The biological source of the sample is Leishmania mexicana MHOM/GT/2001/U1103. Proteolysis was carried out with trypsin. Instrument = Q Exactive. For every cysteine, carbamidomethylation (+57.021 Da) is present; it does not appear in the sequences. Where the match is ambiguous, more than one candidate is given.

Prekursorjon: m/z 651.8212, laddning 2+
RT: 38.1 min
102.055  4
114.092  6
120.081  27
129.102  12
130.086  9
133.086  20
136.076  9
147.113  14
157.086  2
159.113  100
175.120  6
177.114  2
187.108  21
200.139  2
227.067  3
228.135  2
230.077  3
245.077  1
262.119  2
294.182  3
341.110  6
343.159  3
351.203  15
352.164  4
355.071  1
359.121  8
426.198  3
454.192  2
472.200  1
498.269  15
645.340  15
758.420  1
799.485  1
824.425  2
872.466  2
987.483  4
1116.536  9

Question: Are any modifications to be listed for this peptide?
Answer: No modification to report.

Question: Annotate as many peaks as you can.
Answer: 147.113 (y1) | 294.182 (y2) | 351.203 (y3) | 498.269 (y4) | 645.340 (y5) | 758.420 (y6) | 872.466 (y7) | 1116.536 (y9) | 187.108 (b2) | 129.102 (y1-H2O) | 130.086 (y1-NH3) | 159.113 (a2) | 200.139 (internal-NI-CO) | 227.067 (internal-ED-H2O) | 228.135 (internal-NI) | 230.077 (internal-DN) | 245.077 (internal-ED) | 341.110 (internal-EDN-H2O) | 343.159 (internal-DNI) | 352.164 (internal-FFG) | 359.121 (internal-EDN) | 472.200 (internal-EDNI) | 102.055 (imm. E) | 120.081 (imm. F)

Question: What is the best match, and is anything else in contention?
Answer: SVEDNIFFGFK - 0.99

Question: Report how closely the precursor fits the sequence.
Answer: The error is -1.0 ppm relative to the theoretical m/z of 651.8219.